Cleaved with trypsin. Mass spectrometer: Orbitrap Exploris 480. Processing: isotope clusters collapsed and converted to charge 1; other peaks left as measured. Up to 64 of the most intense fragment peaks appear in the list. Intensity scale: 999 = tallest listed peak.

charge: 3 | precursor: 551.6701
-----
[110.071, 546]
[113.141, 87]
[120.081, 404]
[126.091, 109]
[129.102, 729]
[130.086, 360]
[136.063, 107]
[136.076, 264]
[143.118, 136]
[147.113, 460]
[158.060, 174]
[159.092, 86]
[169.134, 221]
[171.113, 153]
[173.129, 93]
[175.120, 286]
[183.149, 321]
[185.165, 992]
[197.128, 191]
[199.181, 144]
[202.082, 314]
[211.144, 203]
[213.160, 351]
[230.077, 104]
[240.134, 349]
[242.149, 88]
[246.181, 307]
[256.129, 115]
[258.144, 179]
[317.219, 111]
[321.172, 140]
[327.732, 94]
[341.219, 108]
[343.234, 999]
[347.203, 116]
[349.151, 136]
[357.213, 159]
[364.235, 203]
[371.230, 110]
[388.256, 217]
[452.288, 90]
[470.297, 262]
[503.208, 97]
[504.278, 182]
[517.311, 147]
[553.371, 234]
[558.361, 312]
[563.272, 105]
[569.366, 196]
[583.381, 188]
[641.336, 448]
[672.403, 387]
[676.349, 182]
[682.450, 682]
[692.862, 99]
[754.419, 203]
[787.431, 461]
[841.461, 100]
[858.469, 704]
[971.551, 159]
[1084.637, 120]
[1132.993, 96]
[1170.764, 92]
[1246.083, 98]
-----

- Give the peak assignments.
  185.165 → a(2)
129.102 → y(1)-H2O
858.469 → y(9)
682.450 → b(6)
787.431 → y(8)
147.113 → y(1)
672.403 → y(7)
130.086 → y(1)-NH3
213.160 → b(2)
558.361 → y(6)
246.181 → y(2)
470.297 → b(4)
388.256 → y(4)
569.366 → b(5)
971.551 → y(10)
357.213 → int EKV
1084.637 → y(11)
317.219 → y(3)
371.230 → y(4)-NH3
452.288 → b(4)-H2O
242.149 → int GIA

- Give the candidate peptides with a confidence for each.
  VIEKVLIAN[+0.9840]NGIAAVK (confidence 95%); else VIEKVLIANN[+0.9840]GIAAVK (confidence 5%)
Same sequence; the site is what is uncertain.

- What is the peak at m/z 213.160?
  m/z 213.160 is assigned as b(2), that is, the first 2 residues (VI), charge 1+.